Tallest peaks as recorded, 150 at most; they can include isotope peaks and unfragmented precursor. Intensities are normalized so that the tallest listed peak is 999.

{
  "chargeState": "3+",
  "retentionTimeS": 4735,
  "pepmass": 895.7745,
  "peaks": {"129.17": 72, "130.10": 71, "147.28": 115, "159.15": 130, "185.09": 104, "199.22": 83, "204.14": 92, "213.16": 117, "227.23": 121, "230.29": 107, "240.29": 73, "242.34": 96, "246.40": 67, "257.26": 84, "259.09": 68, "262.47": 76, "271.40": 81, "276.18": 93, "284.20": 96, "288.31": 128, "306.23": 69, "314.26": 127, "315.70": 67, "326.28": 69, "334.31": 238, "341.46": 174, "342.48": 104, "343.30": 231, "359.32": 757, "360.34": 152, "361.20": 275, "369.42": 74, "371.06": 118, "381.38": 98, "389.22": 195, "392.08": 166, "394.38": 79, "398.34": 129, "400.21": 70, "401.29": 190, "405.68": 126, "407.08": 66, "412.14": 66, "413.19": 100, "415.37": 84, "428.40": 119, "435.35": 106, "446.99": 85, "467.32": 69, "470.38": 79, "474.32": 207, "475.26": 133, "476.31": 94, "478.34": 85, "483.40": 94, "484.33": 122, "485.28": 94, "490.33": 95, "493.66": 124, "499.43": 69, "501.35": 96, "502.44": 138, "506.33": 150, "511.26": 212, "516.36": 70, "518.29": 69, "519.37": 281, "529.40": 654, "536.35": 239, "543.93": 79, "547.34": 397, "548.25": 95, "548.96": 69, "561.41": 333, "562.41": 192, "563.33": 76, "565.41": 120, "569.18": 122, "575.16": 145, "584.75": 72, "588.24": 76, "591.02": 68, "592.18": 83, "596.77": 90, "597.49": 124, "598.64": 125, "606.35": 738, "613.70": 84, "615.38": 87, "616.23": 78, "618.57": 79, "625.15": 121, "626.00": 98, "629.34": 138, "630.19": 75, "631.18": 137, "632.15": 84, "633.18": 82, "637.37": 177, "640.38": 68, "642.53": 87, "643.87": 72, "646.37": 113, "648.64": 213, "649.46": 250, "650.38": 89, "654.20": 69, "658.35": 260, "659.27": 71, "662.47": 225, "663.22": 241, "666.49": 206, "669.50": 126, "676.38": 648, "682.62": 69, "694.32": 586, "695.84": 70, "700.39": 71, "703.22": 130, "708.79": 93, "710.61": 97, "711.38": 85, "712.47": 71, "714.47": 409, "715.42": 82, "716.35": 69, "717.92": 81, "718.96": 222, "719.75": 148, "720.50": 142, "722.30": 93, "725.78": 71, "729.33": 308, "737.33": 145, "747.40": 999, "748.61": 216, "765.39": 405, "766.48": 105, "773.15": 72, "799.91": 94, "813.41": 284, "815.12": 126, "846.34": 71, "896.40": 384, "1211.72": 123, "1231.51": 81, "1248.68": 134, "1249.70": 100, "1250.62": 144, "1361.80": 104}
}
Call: IMRPTDVPDQGLLC[Carbamidomethyl]DLLWSDPDK as its M+1 isotope (medium, 80%); else IMRPTDVPDQ[Deamidated]GLLC[Carbamidomethyl]DLLWSDPDK (very low, 5%)
Peak labels, assuming the first:
mz,ion
147.28,y1
359.32,y3
474.32,y4
561.41,y5
747.40,y6
1248.68,y10
1361.80,y11
401.29,b3
714.47,b6
662.47,b12++
718.96,b13++
129.17,y1-H2O
227.23,b2-H2O
470.38,a4
159.15,immonium W
360.34,y3 M+1
715.42,b6 M+1
1249.70,y10 M+1

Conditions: The study's record names Homo sapiens and Mus musculus. Protease for the digest: trypsin. Fragmentation: HCD; instrument: Orbitrap Fusion Lumos. Fragment masses are of low resolution, good to about 0.5 m/z.